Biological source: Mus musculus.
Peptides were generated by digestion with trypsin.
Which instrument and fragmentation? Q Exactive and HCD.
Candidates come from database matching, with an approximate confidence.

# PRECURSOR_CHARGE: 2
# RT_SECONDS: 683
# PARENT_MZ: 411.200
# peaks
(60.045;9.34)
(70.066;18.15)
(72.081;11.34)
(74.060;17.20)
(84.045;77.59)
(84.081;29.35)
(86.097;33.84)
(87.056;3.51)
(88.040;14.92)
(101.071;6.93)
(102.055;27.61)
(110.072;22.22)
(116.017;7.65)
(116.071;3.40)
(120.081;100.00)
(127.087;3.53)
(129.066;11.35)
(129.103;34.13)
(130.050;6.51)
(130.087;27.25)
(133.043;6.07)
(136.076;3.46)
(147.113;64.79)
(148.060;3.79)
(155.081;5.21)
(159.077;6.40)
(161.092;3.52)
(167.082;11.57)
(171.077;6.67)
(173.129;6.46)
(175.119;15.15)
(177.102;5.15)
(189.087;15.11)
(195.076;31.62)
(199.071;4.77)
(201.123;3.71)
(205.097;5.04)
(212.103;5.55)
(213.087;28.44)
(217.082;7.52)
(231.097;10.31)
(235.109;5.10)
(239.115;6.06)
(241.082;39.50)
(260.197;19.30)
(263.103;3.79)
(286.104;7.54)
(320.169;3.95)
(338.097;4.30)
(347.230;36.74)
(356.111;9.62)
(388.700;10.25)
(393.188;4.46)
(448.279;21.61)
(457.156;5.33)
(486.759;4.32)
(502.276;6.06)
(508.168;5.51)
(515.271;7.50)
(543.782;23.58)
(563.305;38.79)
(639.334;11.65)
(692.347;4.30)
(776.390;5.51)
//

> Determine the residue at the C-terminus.
Lysine, written K.

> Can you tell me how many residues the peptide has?
It contains 7 residues.

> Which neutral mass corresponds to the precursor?
The expression (m/z − 1.00728) × 2 evaluates to 820.385 Da.

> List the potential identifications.
1. EEDTSLK: confident

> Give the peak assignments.
y1: 147.113
y2: 260.197
y3: 347.230
y4: 448.279
y5: 563.305
y6: 692.347
y1-H2O: 129.103
y1-NH3: 130.087
b2-H2O: 241.082
b3-H2O: 356.111
b4-H2O: 457.156
a1: 102.055
a2: 231.097
Imm-S: 60.045
Imm-T: 74.060
Imm-E-H2O: 84.045
Imm-K-NH3: 84.081
Imm-L/I: 86.097
Imm-D: 88.040